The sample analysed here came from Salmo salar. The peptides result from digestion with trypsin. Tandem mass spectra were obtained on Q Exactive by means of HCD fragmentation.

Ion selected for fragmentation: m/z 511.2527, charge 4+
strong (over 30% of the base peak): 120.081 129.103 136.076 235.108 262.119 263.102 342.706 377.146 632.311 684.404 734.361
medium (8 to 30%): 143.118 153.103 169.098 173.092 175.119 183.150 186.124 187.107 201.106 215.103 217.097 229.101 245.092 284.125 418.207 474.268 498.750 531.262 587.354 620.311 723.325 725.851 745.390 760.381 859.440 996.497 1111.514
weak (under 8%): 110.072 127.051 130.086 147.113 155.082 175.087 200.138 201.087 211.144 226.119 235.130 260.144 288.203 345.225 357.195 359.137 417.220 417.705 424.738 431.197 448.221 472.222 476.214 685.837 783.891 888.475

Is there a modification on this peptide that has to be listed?
Nope.

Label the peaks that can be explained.
| m/z | ion |
|---|---|
| 175.12 | y1 |
| 417.22 | y3 |
| 531.26 | y4 |
| 632.31 | y5 |
| 745.39 | y6 |
| 859.44 | y7 |
| 996.50 | y8 |
| 498.75 | y8++ |
| 1111.51 | y9 |
| 620.31 | y10++ |
| 685.84 | y11++ |
| 734.36 | y12++ |
| 783.89 | y13++ |
| 215.10 | b2 |
| 476.21 | b4 |
| 725.85 | y12-NH3++ |
| 187.11 | a2 |
| 448.22 | a4 |
| 357.20 | PMK internal |
| 377.15 | DFN internal |
| 472.22 | PMKD internal |
| 723.33 | PMKDHN internal |
| 110.07 | Imm-H |
| 120.08 | Imm-F |

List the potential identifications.
VDFNVPMKDHNITNNQR (very strong, 99%)
Probable co-eluting peptide: GDYPLEAVR/2 at m/z 510.26, with y3 345.23, y4 474.27, y5 587.35, y6 684.40